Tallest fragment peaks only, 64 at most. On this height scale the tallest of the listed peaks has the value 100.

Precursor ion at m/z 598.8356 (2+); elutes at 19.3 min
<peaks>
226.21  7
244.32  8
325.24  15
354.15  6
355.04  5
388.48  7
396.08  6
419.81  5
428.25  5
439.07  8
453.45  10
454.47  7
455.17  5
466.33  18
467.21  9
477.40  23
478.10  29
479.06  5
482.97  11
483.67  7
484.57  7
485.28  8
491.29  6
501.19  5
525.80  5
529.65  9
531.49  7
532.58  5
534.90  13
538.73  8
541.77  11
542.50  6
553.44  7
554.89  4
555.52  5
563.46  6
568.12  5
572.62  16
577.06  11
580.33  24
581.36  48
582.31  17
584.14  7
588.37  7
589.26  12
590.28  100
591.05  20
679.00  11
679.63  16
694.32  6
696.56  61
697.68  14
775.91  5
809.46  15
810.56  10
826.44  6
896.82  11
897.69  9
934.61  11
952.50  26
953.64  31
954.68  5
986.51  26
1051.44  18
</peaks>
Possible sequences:
* NEGSLPLNKPK - 0.99
Chemical formula: C52H89N15O17
Calculated mass: 1195.6561 Da
Precursor mass error: +0.5 ppm
Matched intensity: 38%
Cleavages seen: 2 of 10
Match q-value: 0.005
Stretches of unproven order: N1-E2, G3-L5, P6-K11
Assignments:
<peaks>
226.21  7 [none]
244.32  8 [none]
325.24  15 [none]
354.15  6 [none]
355.04  5 [none]
388.48  7 [none]
396.08  6 [none]
419.81  5 [none]
428.25  5 [none]
439.07  8 [none]
453.45  10 [none]
454.47  7 [none]
455.17  5 [none]
466.33  18 [none]
467.21  9 [none]
477.40  23 [y9(2+) or b9(2+)]
478.10  29 [none]
479.06  5 [none]
482.97  11 [none]
483.67  7 [none]
484.57  7 [none]
485.28  8 [none]
491.29  6 [none]
501.19  5 [b5]
525.80  5 [none]
529.65  9 [none]
531.49  7 [none]
532.58  5 [none]
534.90  13 [none]
538.73  8 [none]
541.77  11 [none]
542.50  6 [none]
553.44  7 [none]
554.89  4 [none]
555.52  5 [none]
563.46  6 [none]
568.12  5 [none]
572.62  16 [none]
577.06  11 [none]
580.33  24 [b6-18]
581.36  48 [b6-17]
582.31  17 [b6-17+i]
584.14  7 [none]
588.37  7 [none]
589.26  12 [none]
590.28  100 [precursor-18(2+)]
591.05  20 [none]
679.00  11 [none]
679.63  16 [none]
694.32  6 [none]
696.56  61 [y6]
697.68  14 [y6+i]
775.91  5 [none]
809.46  15 [none]
810.56  10 [none]
826.44  6 [none]
896.82  11 [none]
897.69  9 [none]
934.61  11 [none]
952.50  26 [none]
953.64  31 [y9]
954.68  5 [y9+i]
986.51  26 [none]
1051.44  18 [none]
</peaks>

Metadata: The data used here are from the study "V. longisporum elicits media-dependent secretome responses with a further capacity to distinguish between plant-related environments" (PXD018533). Organism(s): Verticillium longisporum. Recorded for this sample: strain: Vl43; material: culture supernatant (exoproteome); medium: simulated xylem medium; time: 4 days in test medium after 4 days pre-culture. Digestion protease: trypsin. Spectra from LTQ Orbitrap Velos, fragmentation method CID. Fragment tolerance: 0.5 m/z.